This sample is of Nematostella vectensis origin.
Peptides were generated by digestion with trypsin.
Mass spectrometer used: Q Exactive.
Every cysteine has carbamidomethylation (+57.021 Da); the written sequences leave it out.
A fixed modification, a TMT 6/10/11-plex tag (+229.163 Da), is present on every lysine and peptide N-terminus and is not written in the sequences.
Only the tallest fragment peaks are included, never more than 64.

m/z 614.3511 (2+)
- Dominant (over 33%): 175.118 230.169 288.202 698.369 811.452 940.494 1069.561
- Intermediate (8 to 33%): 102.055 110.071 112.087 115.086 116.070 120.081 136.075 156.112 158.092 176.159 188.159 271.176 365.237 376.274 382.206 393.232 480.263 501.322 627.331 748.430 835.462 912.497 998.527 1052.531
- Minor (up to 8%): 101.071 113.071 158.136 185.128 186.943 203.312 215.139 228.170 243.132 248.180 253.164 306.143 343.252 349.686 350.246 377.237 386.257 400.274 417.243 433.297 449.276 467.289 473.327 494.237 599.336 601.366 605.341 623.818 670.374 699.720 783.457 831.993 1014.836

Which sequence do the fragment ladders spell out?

Taking the precursor at m/z 614.3511 with its charge of 2+, we get a neutral mass of 1226.688 Da.

y-ion ladder, read starting at the C-terminus, from H2O plus a proton (19.018):
y1 175.118: +156.100 = R
y2 288.202: +113.084 = L/I
y3 417.243: +129.041 = E
y5 601.366: +184.123 = a gap (could be A + L/I, in either order)
y6 748.430: +147.064 = F
y7 835.462: +87.032 = S
Mass difference, last y ion to MH+: 392.23 = Y with the terminal +229.16

Reading from the N-terminal end, the b series starts at a proton (1.007):
b1 393.232: +392.225 = Y with the terminal +229.16
b2 480.263: +87.031 = S
b3 627.331: +147.068 = F
b4 698.369: +71.038 = A
b5 811.452: +113.083 = L/I
b6 940.494: +129.042 = E
Interval from the last b ion to the full peptide (MH+ less H2O): 269.19 = a gap (could be L/I + R, in either order)

So the match is YSFALELR, and its mass works out to 1226.686 Da. Note that the steps do not separate L from I.

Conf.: 0.99
Peak identities:
| m/z | ion |
|---|---|
| 102.055 | imm. E |
| 112.087 | imm. R-17 |
| 120.081 | imm. F |
| 136.075 | imm. Y |
| 158.092 | y1-17 |
| 175.118 | y1 |
| 185.128 | internal-AL |
| 215.139 | internal-LE-28 |
| 230.169 | cleaved tag |
| 243.132 | internal-LE |
| 271.176 | y2-17 |
| 288.202 | y2 |
| 306.143 | internal-SFA |
| 365.237 | a1 |
| 393.232 | b1 |
| 417.243 | y3 |
| 480.263 | b2 |
| 599.336 | a3 |
| 601.366 | y5 |
| 605.341 | precursor-18^2 |
| 627.331 | b3 |
| 670.374 | a4 |
| 698.369 | b4 |
| 748.430 | y6 |
| 783.457 | a5 |
| 811.452 | b5 |
| 835.462 | y7 |
| 912.497 | a6 |
| 940.494 | b6 |